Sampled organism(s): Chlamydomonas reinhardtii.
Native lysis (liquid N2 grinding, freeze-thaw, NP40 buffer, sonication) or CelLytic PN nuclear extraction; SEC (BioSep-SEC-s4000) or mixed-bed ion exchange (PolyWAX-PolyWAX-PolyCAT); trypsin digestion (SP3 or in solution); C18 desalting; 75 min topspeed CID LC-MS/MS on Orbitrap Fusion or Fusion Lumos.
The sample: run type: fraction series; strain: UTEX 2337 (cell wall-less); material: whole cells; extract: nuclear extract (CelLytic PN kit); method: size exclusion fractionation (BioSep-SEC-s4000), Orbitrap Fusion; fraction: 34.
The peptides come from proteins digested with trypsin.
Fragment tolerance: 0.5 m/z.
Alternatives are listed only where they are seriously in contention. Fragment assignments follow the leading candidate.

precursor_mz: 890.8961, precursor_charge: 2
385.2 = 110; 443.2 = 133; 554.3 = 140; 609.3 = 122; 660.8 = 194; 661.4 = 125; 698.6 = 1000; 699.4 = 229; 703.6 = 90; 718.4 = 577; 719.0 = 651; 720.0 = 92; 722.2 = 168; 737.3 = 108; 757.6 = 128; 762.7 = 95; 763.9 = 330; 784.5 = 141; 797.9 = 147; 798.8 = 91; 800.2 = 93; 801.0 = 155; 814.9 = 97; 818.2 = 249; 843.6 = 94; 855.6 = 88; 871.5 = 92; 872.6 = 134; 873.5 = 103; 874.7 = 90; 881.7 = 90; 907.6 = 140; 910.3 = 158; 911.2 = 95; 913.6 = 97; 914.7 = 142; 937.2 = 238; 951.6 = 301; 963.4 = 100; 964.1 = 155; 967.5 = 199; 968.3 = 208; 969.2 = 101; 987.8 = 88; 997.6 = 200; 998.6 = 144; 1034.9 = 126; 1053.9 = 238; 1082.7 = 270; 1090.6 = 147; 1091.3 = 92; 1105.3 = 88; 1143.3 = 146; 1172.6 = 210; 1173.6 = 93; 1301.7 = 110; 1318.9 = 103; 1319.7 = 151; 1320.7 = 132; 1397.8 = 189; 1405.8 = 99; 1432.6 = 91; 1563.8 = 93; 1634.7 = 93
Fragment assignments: 609.3 = y5+; 910.3 = y7+; 997.6 = y8+; 784.5 = b7+; 871.5 = b8+; 1172.6 = b10+; 1301.7 = b11+; 1432.6 = b12+; 1563.8 = b13+; 1634.7 = b14+; 911.2 = y7+ iso1; 998.6 = y8+ iso1; 1173.6 = b10+ iso1
Peptide: RAEEQGLSWDEMMAK 0.90
PTMs: none
Precursor error: -8.1 ppm
Share of listed intensity explained: 15%
Bonds covered: 7 of 14
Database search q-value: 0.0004
Protein: Uncharacterized protein (CHLRE_12g486050v5, A0A2K3D2E9)
Location: 83-97
Order taken from the database: R1-L7, W9-D10